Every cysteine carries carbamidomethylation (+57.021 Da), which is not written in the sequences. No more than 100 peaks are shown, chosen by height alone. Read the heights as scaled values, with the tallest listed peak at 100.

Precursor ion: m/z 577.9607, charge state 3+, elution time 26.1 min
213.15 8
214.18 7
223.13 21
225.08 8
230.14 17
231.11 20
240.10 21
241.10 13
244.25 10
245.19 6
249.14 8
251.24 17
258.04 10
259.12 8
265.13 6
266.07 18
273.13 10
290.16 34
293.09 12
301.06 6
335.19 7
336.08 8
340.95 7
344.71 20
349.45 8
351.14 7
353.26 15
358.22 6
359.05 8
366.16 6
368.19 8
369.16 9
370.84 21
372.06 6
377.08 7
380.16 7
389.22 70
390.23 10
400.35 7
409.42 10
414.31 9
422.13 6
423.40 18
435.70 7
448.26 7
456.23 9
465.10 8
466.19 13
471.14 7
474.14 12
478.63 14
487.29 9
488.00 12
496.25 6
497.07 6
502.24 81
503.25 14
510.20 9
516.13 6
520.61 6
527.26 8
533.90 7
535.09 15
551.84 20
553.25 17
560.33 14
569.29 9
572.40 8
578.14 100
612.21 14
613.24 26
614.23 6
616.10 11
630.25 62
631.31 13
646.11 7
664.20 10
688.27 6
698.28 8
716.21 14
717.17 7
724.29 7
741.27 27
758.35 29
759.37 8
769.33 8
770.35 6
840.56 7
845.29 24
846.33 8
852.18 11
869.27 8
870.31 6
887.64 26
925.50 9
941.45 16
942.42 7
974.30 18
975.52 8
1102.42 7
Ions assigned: y2 = 290.16, y3 = 389.22, y4 = 502.24, y5 = 630.25, y6 = 758.35, y7 = 887.64, b2 = 266.07, b3 = 353.26, b4 = 466.19, b5 = 553.25, b6 = 716.21, b7 = 845.29, b7(2+) = 423.40, b8 = 974.30, b8(2+) = 488.00, b9 = 1102.42, b9(2+) = 551.84, y5-NH3 = 613.24, b3-NH3 = 336.08, b4-H2O = 448.26, b6-H2O = 698.28, a6 = 688.27, y3 13C = 390.23, y4 13C = 503.25, y5-NH3 13C = 614.23, y5 13C = 631.31, b6 13C = 717.17, y6 13C = 759.37, b7 13C = 846.33
Best hit: KHSLSYEEQQLVDR
Match confidence: 0.99
Not ruled out: none
Precursor error: +0.9 ppm; Matched intensity: 43%; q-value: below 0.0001; Protein's organism: Bacillus subtilis; Measured neutral mass: 1730.860 Da; Residues whose order the peaks leave open: K1-H2, D13-R14

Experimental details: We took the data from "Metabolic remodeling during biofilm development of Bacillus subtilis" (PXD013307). Species sampled: Bacillus subtilis subsp. subtilis NCIB 3610 = ATCC 6051 = DSM 10. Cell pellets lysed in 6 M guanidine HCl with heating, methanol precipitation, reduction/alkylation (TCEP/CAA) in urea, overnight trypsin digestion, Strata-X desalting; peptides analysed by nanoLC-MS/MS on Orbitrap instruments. Conditions of this sample: strain: NCIB 3610; material: pellicle biofilm cells; time: 32 h. Proteins were digested with trypsin. Fragmented by HCD. Fragments were measured at unit resolution, so match them within 0.5 m/z.